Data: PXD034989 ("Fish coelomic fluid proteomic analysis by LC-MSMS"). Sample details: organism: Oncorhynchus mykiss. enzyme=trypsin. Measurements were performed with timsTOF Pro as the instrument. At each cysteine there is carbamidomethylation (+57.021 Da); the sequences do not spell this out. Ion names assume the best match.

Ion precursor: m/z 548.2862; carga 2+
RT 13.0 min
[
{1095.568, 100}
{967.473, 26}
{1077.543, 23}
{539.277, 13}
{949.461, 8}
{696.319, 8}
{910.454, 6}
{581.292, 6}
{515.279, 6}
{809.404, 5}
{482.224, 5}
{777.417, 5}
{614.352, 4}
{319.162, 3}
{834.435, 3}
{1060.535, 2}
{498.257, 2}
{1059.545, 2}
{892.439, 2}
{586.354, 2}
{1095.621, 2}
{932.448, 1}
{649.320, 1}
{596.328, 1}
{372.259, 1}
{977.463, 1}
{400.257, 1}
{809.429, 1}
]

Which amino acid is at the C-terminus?
K, that is, lysine.

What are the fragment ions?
[(319.162, "y3 +GDK"), (482.224, "y4 +Y"), (581.292, "y5 +V"), (696.319, "y6 +D"), (809.404, "y7 +L"), (910.454, "y8 +T"), (967.473, "y9 +G"), (400.257, "b4"), (515.279, "b5 +D"), (614.352, "b6 +V"), (777.417, "b7 +Y"), (834.435, "b8 +G"), (949.461, "b9 +D"), (892.439, "y8-H2O"), (498.257, "b5-NH3"), (372.259, "a4"), (586.354, "a6"), (539.277, "parent-H2O 2+"), (1095.568, "parent")]

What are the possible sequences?
KGTLDVYGDK - 99%